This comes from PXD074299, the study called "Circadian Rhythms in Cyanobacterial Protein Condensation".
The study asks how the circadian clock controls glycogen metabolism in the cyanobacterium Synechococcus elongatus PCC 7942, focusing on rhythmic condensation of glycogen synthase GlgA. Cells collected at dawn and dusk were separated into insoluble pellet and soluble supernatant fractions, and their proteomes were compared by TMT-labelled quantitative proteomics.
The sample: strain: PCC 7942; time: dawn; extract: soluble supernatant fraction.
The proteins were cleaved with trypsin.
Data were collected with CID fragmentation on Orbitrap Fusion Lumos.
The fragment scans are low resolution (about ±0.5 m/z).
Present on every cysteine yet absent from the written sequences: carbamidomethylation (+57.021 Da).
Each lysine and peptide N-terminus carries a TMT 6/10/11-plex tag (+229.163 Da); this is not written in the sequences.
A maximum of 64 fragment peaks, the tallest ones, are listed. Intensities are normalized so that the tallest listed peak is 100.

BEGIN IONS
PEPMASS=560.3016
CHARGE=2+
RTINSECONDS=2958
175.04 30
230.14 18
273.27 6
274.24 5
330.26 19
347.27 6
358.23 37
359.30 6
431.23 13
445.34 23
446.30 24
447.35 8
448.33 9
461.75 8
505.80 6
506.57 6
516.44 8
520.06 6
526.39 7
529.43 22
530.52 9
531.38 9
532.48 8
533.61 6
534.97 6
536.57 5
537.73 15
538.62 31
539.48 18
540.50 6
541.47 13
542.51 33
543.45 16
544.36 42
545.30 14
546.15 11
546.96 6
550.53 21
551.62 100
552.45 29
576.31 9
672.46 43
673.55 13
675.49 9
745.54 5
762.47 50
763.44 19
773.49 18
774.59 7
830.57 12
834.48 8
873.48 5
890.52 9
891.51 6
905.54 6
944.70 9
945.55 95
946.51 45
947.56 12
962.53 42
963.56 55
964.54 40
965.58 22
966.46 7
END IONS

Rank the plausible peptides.
QSVQTGDR
Certainty: very strong

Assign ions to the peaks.
y1 175.04
y2-NH3 273.27
a1 330.26
y3 347.27
b1 358.23
b1 iso1 359.30
y4-NH3 431.23
b2 445.34
y4 448.33
a3 516.44
b3-H2O 526.39
b3 544.36
b3 iso1 545.30
prec-H2O²⁺ 551.62
y5 576.31
b4 672.46
b4 iso1 673.55
y6 675.49
y7 762.47
y7 iso1 763.44
b5 773.49
b5 iso1 774.59
b6 830.57
b7 945.55
b7 iso1 946.51

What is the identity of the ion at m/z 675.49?
The ion observed at m/z 675.49 is y6. It represents the last 6 residues (VQTGDR), charge 1+.

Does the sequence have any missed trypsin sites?
No, none.

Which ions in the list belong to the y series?
y1, y3, y4, y5, y6 and y7.